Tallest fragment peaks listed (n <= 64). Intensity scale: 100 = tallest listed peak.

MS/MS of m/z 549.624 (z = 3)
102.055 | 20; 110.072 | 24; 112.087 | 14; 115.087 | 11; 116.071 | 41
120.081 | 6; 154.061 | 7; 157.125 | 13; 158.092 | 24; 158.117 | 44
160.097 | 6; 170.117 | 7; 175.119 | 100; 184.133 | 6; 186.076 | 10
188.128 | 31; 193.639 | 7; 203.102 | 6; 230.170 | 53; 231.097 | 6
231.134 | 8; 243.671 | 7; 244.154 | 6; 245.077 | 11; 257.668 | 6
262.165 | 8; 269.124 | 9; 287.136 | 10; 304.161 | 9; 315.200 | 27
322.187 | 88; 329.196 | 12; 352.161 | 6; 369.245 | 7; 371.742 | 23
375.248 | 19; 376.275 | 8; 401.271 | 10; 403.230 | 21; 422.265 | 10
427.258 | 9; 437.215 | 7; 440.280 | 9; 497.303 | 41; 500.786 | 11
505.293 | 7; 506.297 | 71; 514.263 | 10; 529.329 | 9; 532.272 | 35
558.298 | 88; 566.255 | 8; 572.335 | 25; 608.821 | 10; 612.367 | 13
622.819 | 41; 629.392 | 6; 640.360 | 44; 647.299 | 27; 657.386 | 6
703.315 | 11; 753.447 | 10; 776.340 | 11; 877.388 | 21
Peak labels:
* 175.119 = y1
* 558.298 = b8²⁺
* 230.170 = whole tag
* 640.360 = b4-NH3
* 622.819 = b9²⁺
* 497.303 = b3-NH3
* 532.272 = y4
* 647.299 = y5
* 158.092 = y1-NH3
* 403.230 = y3
* 877.388 = y7
* 102.055 = immonium E
* 112.087 = immonium R-NH3
* 329.196 = b4²⁺
* 245.077 = internal ED
* 500.786 = b7²⁺
* 776.340 = y6
* 514.263 = y4-H2O
* 753.447 = b5-NH3
* 287.136 = y2-NH3
* 427.258 = b6-H2O²⁺
* 440.280 = b2-NH3
* 304.161 = y2
* 193.639 = b1²⁺
* 231.097 = internal TE
* 257.668 = b3²⁺
* 629.392 = a4
* 657.386 = b4
* 203.102 = internal TE-CO
Sequences that fit:
1. [+229.1629]-RAGE[+14.0157]LTEDEVER [fairly confident]
Modifications: a TMT 6/10/11-plex tag on the N-terminus and methylation on E4
Calculated mass: 1645.8474 Da
Cleavages seen: 10 of 11
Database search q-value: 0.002
Residues whose order the peaks leave open: A2-G3

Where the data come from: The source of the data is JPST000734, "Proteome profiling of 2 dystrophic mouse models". Organism: Mus musculus. Conditions of this sample: strain: C57BL/6 background; material: tibialis anterior muscle; health: mixed: healthy and Duchenne muscular dystrophy models; multiplexed genotypes: wild type, mdx, mdx52 (3 mice each); fraction: IEF fraction 50. Cleaved with trypsin. Recorded with HCD fragmentation (instrument: Q Exactive).